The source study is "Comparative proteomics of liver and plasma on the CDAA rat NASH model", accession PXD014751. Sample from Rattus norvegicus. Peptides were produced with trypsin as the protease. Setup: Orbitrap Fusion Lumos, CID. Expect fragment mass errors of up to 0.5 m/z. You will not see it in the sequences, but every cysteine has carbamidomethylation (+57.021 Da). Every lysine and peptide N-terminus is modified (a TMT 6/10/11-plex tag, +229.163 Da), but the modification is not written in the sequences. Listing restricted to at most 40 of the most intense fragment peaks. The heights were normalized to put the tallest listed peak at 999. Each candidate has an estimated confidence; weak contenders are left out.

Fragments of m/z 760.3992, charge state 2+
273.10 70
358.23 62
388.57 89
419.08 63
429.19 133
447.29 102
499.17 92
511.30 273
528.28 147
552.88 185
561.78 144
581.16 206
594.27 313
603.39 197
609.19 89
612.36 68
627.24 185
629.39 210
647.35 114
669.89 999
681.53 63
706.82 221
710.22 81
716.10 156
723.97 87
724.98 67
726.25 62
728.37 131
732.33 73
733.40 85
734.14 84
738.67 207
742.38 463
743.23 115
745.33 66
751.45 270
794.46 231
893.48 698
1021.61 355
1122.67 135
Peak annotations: y4 (499.17), y5 (627.24), y6 (726.25), b4 (594.27), b5 (681.53), b6 (794.46), b7 (893.48), b7++ (447.29), b8 (1021.61), b9 (1122.67), b9++ (561.78), b10++ (612.36), b11++ (669.89), y5-H2O (609.19), precursor-H2O++ (751.45)
Best candidate: HGGLSLVQTTDY - high, 99%
Elemental formula: C64[13C]4H107N16[15N]O22
Share of listed intensity explained: 51%
Cleavages seen: 8 of 11
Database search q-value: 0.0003
Protein match: Selenide, water dikinase 1 (Sephs1, A6JLZ9)
Position in protein: 77-88
Taxon: Rattus norvegicus
Order not fixed by the main ion series: H1-L4